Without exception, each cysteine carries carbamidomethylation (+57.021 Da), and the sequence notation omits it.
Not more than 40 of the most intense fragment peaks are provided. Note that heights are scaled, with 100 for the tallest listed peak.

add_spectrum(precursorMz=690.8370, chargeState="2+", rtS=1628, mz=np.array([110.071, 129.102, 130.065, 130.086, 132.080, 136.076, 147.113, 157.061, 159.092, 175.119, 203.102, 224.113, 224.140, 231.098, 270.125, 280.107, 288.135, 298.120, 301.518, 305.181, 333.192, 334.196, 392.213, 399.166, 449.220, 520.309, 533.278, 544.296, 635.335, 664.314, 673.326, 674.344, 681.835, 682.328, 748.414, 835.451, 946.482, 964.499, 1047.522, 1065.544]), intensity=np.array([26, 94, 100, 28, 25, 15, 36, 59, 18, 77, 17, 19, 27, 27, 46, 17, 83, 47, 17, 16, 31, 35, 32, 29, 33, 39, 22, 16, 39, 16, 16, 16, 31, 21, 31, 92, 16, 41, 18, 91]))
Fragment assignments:
y1-H2O: 129.102
y8: 835.451
y10: 1065.544
a2: 288.135
b2-H2O: 298.120
y9: 964.499
y6: 635.335
y5: 520.309
y1: 147.113
y4: 392.213
y7: 748.414
p-H2O^2: 681.835
b3-H2O: 399.166
y1-NH3: 130.086
int. TE: 231.098
y10^2: 533.278
p-NH3^2: 682.328
W immonium: 159.092
y10-H2O: 1047.522
int. TE-CO: 203.102
y3: 305.181
y9-H2O: 946.482
Call: EWTESLDKSGTK
Posterior probability: 0.99
Lower-ranked matches: none found
Mods: none; Chemical formula: C59H93N15O23; Theoretical neutral mass: 1379.6569 Da; Error: +1.9 ppm; Backbone bonds with an ion: 9 of 11

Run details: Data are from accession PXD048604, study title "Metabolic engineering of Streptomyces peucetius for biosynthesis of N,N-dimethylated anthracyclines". The sample was sourced from Streptomyces peucetius subsp. caesius. Proteolysis: trypsin. Run on Q Exactive HF, fragmented with HCD.